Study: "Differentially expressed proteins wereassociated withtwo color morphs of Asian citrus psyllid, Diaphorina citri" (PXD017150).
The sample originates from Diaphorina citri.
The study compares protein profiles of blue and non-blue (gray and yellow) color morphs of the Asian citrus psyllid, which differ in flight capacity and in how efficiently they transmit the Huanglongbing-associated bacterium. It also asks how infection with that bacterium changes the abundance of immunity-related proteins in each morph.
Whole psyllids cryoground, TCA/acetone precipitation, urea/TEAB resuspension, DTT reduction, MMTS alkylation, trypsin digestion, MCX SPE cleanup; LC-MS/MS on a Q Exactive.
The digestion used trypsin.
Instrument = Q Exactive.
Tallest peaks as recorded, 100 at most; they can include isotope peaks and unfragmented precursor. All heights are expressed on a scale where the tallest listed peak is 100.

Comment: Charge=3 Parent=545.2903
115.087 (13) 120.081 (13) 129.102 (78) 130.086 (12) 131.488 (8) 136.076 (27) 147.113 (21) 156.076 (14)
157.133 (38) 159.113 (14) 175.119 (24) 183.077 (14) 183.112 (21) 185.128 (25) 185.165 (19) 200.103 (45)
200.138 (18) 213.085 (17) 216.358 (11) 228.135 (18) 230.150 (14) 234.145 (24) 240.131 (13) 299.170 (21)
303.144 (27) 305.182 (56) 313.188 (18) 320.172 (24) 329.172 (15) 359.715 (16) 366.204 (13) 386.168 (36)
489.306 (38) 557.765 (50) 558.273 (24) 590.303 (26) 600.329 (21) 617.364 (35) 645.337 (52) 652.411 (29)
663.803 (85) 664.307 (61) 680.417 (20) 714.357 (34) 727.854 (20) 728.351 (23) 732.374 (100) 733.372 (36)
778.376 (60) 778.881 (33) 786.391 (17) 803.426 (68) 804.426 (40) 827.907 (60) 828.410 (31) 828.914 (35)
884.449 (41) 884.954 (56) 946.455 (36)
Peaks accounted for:
147.113 y1
234.145 y2
305.182 y3
489.306 y5
617.364 y6
803.426 y8
320.172 b2
645.337 b5
732.374 b6
946.455 b8
129.102 y1-H2O
130.086 y1-NH3
600.329 y6-NH3
303.144 b2-NH3
714.357 b6-H2O
313.188 QAI internal
386.168 DAQA internal
136.076 immonium Y
733.372 b6 iso1
804.426 y8 iso1
Suggested sequence: YRIPDSVDAQAIASK - almost certain, 99%
PTMs: none
Elemental formula: C71H116N20O24
Mass error: +1.2 ppm
Explained intensity: 42%
Bond coverage: 10 of 14
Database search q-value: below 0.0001
Source protein: Alpha-crystallin A chain-like (LOC103512951, A0A1S3D7B6)
Residues: 122-136
Measured neutral mass: 1632.849 Da